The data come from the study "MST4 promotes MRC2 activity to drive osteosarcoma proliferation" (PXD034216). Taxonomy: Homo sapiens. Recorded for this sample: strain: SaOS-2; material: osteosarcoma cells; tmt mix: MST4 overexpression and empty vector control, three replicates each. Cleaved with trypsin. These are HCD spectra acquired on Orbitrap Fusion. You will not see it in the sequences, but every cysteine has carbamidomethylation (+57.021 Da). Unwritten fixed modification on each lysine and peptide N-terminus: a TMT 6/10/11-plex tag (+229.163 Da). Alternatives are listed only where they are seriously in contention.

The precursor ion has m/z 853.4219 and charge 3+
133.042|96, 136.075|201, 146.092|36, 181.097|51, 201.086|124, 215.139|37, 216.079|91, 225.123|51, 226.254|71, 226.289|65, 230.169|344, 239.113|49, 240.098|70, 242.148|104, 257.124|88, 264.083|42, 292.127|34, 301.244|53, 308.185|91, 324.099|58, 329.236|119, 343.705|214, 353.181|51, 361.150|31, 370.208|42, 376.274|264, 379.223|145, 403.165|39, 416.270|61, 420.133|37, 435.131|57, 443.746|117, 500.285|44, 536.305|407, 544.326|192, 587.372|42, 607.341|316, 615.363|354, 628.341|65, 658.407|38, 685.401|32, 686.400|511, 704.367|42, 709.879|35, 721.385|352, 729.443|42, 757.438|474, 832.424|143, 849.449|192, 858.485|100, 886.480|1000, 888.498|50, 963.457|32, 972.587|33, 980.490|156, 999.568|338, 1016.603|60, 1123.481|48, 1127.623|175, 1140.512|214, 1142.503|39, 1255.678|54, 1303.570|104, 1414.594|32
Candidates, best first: {"VSQAAAELQQYCMQNACK": "very strong, 99%"}
Modifications: only the fixed ones
Chemical formula: C101[13C]8H178N28[15N]2O34S3
Explained intensity: 80%
Cleavages seen: 17 of 17
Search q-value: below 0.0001
Measured neutral mass: 2557.244 Da
What each peak is:
133.042|96 "immonium C(cam)", 136.075|201 "immonium Y", 146.092|36 "?", 181.097|51 "?", 201.086|124 "AE internal", 215.139|37 "?", 216.079|91 "?", 225.123|51 "?", 226.254|71 "?", 226.289|65 "?", 230.169|344 "whole tag", 239.113|49 "?", 240.098|70 "?", 242.148|104 "LQ internal", 257.124|88 "QQ internal", 264.083|42 "?", 292.127|34 "QY internal", 301.244|53 "a1", 308.185|91 "?", 324.099|58 "YC internal", 329.236|119 "b1", 343.705|214 "?", 353.181|51 "?", 361.150|31 "?", 370.208|42 "LQQ internal", 376.274|264 "y1", 379.223|145 "?", 403.165|39 "?", 416.270|61 "b2", 420.133|37 "CMQ internal", 435.131|57 "?", 443.746|117 "?", 500.285|44 "?", 536.305|407 "y2", 544.326|192 "b3", 587.372|42 "a4", 607.341|316 "y3", 615.363|354 "b4", 628.341|65 "?", 658.407|38 "a5", 685.401|32 "?", 686.400|511 "b5", 704.367|42 "?", 709.879|35 "?", 721.385|352 "y4", 729.443|42 "a6", 757.438|474 "b6", 832.424|143 "y5-NH3", 849.449|192 "y5", 858.485|100 "a7", 886.480|1000 "b7", 888.498|50 "?", 963.457|32 "y6-NH3", 972.587|33 "?", 980.490|156 "y6", 999.568|338 "b8", 1016.603|60 "?", 1123.481|48 "y7-NH3", 1127.623|175 "b9", 1140.512|214 "y7", 1142.503|39 "?", 1255.678|54 "b10", 1303.570|104 "y8", 1414.594|32 "y9-NH3"